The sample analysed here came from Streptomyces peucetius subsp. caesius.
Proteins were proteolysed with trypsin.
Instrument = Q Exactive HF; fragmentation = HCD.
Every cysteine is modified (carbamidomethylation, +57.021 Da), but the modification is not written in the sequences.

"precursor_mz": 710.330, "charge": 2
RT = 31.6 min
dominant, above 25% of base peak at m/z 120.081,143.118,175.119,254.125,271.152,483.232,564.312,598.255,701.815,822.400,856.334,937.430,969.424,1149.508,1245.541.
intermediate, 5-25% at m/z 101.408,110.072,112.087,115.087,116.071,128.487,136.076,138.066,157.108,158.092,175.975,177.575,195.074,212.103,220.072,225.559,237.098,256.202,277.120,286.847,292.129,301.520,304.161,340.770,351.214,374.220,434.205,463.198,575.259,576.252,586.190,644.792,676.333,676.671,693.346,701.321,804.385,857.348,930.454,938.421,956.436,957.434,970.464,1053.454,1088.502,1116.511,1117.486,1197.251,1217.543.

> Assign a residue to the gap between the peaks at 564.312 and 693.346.
The gap equals 129.034 and corresponds to glutamate (E), which has a residue mass of 129.043.

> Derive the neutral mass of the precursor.
The calculation (m/z − 1.00728) × 2 returns 1418.645 Da.

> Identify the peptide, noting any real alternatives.
NRPDDEELFER
Reliability: almost certain

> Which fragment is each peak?
imm. R-NH3 (112.087), imm. F (120.081), y1-H2O (157.108), y1-NH3 (158.092), y1 (175.119), b2-NH3 (254.125), b2 (271.152), FE internal (277.120), y2 (304.161), y3-NH3 (434.205), b4 (483.232), y4 (564.312), y9^2+ (575.259), b5 (598.255), y10-NH3^2+ (644.792), y5-NH3 (676.333), y5 (693.346), precursor-H2O^2+ (701.321), precursor-NH3^2+ (701.815), y6-H2O (804.385), y6 (822.400), b7 (856.334), y7 (937.430), b8 (969.424), a9 (1088.502), b9 (1116.511), y9 (1149.508), a10 (1217.543), b10 (1245.541)

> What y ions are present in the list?
y1, y2, y4, y5, y6, y7 and y9.